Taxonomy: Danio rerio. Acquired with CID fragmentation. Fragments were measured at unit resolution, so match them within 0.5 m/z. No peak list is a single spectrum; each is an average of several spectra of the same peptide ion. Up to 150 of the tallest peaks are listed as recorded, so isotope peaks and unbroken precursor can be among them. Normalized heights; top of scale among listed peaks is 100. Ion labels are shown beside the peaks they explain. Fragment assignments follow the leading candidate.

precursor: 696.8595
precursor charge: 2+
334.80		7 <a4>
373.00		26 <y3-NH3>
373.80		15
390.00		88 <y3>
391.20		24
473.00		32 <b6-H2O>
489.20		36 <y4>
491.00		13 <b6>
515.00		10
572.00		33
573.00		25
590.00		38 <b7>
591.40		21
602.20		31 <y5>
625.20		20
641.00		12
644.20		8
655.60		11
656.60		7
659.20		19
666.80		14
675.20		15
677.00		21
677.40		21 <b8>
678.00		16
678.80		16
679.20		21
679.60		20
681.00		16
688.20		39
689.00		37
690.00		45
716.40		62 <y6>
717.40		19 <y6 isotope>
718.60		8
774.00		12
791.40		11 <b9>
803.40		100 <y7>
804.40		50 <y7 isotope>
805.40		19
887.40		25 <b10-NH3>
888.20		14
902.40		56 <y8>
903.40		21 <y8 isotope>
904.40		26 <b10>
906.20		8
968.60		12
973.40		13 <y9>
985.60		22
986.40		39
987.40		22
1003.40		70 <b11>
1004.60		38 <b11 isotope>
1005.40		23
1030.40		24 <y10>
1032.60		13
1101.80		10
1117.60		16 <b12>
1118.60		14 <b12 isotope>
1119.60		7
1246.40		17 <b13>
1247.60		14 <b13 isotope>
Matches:
* GSFAGAVSNIVNEK: 0.99
Modified residues: none
Molecular formula: C60H97N17O21
Share of listed intensity explained: 56%
Order not fixed by the main ion series: G1-A4